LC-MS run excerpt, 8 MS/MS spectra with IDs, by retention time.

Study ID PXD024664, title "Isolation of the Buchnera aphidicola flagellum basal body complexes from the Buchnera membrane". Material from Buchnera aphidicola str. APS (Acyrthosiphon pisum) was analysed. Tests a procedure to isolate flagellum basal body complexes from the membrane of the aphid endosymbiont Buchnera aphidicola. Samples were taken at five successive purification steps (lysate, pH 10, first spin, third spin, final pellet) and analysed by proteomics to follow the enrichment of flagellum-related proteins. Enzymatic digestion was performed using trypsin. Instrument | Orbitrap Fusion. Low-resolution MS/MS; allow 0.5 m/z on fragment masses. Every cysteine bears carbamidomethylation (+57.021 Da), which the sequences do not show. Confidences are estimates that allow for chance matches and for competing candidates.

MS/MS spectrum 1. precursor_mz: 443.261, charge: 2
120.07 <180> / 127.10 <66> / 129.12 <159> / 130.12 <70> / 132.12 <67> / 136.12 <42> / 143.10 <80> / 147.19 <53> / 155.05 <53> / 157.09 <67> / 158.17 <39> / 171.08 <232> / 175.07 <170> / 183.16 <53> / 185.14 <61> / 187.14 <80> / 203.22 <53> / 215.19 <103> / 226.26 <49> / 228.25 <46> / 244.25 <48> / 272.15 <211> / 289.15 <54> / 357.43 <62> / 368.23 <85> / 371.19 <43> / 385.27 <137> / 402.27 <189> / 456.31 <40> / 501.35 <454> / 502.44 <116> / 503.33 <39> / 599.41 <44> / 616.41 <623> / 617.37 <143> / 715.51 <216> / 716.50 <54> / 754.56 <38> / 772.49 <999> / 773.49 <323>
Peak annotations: a2 = 143.10 | y1-18 = 157.09 | b2 = 171.08 | y1 = 175.07 | y2-17 = 272.15 | y2 = 289.15 | b4 = 385.27 | y3 = 402.27 | a5 = 456.31 | y4 = 501.35 | y4 isotope = 502.44 | y5-17 = 599.41 | y5 = 616.41 | y5 isotope = 617.37 | y6 = 715.51 | y6 isotope = 716.50 | y7-18 = 754.56 | y7 = 772.49 | y7 isotope = 773.49
Plausible peptides:
  IGVDVLNR, very high, 99%

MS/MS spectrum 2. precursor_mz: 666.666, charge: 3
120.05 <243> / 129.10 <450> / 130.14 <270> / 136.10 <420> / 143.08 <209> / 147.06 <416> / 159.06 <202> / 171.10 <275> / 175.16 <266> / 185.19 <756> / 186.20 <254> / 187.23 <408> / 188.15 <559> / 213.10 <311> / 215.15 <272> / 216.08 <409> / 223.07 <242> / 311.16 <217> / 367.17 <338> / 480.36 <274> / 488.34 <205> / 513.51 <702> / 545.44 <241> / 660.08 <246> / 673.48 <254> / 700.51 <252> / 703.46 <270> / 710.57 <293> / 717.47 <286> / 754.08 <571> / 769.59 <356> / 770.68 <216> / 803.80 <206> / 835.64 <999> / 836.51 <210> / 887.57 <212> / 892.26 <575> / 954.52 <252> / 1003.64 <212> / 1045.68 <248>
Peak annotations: y1-18 = 129.10 | Imm-Y = 136.10 | y1 = 147.06 | a2 = 188.15 | b2 = 216.08 | b3-18 = 311.16 | y3 = 367.17 | y4 = 480.36 | y12^2+ = 660.08 | y13^2+ = 703.46 | b13^2+ = 710.57 | y14^2+ = 754.08 | y15^2+ = 835.64 | y16^2+ = 892.26 | y9 = 1003.64
Plausible peptides:
  NTIYTSSLDHDTAVIGYK, very high, 99%

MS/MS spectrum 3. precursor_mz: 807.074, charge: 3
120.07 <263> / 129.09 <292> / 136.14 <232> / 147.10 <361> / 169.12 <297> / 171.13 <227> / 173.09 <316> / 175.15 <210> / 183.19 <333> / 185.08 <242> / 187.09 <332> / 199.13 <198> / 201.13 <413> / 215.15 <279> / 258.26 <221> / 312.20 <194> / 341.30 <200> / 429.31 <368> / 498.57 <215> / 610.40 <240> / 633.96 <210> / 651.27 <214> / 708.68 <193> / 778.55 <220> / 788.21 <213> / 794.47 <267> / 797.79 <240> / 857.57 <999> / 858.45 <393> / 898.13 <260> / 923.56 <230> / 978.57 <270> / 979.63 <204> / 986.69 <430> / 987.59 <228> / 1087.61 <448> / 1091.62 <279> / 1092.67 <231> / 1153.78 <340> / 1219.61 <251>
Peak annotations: Imm-F = 120.07 | y1-18 = 129.09 | Imm-Y = 136.14 | y1 = 147.10 | a2 = 173.09 | b2-18 = 183.19 | b2 = 201.13 | y2-18 = 258.26 | b3-18 = 312.20 | y7^2+ = 429.31 | b11^2+ = 610.40 | b13-18^2+ = 708.68 | y7 = 857.57 | y7 isotope = 858.45 | b9 = 978.57 | b9 isotope = 979.63 | y8 = 986.69 | y8 isotope = 987.59 | y9 = 1087.61 | b10 = 1091.62 | b10 isotope = 1092.67 | y20^2+ = 1153.78 | b11 = 1219.61
Plausible peptides:
  LSESYGHFGIQITEPIELEEK, high, 90%

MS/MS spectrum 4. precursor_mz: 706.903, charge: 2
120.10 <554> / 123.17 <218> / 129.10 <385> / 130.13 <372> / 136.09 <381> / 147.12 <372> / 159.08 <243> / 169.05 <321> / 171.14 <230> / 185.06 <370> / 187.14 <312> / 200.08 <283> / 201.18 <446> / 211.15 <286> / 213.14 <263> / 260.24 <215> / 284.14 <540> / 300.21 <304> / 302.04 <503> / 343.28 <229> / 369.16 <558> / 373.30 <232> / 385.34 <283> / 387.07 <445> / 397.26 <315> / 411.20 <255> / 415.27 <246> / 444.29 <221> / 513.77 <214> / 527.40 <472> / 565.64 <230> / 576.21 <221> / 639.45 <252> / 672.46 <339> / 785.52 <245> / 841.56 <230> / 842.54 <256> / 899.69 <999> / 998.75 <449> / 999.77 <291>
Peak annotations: y1-18 = 129.10 | y1 = 147.12 | a2 = 159.08 | b2-18 = 169.05 | b2 = 187.14 | y2 = 260.24 | b3-18 = 284.14 | b3 = 302.04 | y3 = 373.30 | b4-18 = 397.26 | b4 = 415.27 | y4 = 444.29 | y6 = 672.46 | y7 = 785.52 | y8 = 899.69 | y9 = 998.75 | y9 isotope = 999.77
Plausible peptides:
  EGDIVNIDIAIIK, very high, 99%

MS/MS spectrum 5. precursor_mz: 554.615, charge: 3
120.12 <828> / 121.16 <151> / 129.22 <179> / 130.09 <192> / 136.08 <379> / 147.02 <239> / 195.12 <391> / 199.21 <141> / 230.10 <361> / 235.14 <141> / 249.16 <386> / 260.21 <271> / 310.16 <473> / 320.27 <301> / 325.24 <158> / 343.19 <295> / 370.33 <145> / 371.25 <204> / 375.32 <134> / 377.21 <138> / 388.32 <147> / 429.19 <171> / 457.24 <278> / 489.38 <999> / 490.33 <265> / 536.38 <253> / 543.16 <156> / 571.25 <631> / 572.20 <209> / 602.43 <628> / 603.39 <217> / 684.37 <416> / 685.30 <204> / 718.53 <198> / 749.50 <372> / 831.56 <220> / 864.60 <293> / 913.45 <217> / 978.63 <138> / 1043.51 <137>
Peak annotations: Imm-F = 120.12 | y1-18 = 129.22 | y1-17 = 130.09 | y1 = 147.02 | b2 = 195.12 | y2 = 260.21 | b3 = 310.16 | y3-18 = 370.33 | y3-17 = 371.25 | y6^2+ = 375.32 | y3 = 388.32 | a4 = 429.19 | b4 or b8^2+ = 457.24 | y4 = 489.38 | y4 isotope = 490.33 | b5 = 571.25 | b5 isotope = 572.20 | y5 = 602.43 | b6 = 684.37 | b6 isotope = 685.30 | y6 = 749.50 | y7 = 864.60 | b8 = 913.45 | y8 = 978.63 | b9-17 = 1043.51
Plausible peptides:
  GHDFNLNDFLTQIK, very high, 99%

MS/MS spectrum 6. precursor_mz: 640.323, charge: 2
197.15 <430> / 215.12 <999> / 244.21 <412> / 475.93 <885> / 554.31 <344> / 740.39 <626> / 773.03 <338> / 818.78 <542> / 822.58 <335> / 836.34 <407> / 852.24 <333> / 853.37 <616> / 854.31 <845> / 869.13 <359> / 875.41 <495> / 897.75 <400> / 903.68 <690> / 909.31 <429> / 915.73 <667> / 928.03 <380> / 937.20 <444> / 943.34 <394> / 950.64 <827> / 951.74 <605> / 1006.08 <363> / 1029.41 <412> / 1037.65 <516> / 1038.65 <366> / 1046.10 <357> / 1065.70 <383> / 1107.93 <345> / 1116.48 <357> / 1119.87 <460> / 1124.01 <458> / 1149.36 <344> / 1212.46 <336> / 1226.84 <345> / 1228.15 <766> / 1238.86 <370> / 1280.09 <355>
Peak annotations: a2 = 215.12 | y7^2+ = 475.93 | y4 = 554.31 | y5 = 740.39 | y6 = 853.37 | y7 = 950.64 | y7 isotope = 951.74 | y8 = 1037.65 | y8 isotope = 1038.65
Plausible peptides:
  ELSPLWEMFK, very high, 99%

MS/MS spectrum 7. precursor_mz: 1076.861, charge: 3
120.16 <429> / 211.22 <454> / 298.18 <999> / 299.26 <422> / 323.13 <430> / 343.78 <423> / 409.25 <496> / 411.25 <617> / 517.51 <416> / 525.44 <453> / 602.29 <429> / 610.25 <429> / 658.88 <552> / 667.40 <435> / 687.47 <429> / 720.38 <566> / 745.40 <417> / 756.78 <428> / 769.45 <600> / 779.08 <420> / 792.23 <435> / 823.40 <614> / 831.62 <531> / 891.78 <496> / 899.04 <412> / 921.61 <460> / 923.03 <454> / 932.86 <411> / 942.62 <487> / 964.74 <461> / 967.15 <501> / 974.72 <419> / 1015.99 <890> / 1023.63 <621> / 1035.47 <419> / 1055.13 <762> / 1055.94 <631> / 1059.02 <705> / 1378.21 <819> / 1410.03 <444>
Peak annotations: Imm-F = 120.16 | b3 = 298.18 | b4 = 411.25 | y7 = 823.40 | b16^2+ = 932.86 | y17^2+ = 942.62 | b9 = 974.72 | y18^2+ = 1015.99 | y9 = 1023.63 | y25^2+ = 1410.03
Plausible peptides:
  SPIIFSSEISHM[Oxidation]FFSHLASAISGDNVYQK, high, 90%

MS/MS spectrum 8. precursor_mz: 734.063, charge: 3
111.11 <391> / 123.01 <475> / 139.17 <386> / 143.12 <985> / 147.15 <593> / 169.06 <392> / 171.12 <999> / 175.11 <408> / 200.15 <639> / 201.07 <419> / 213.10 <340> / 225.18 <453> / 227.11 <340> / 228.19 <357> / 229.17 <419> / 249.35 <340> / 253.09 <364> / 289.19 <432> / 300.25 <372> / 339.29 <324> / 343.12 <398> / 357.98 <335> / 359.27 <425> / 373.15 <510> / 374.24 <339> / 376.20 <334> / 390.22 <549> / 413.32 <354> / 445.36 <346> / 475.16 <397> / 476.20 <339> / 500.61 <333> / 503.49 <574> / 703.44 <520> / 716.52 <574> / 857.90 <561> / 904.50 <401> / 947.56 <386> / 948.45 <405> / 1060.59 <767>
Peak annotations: a2 = 143.12 | y1 = 147.15 | b2 = 171.12 | b3 = 300.25 | y3 = 390.22 | b4 = 413.32 | y6 = 703.44 | y8 = 947.56 | y9 = 1060.59
Plausible peptides:
  GLELSPSTELLIDESLIGWK, very high, 99%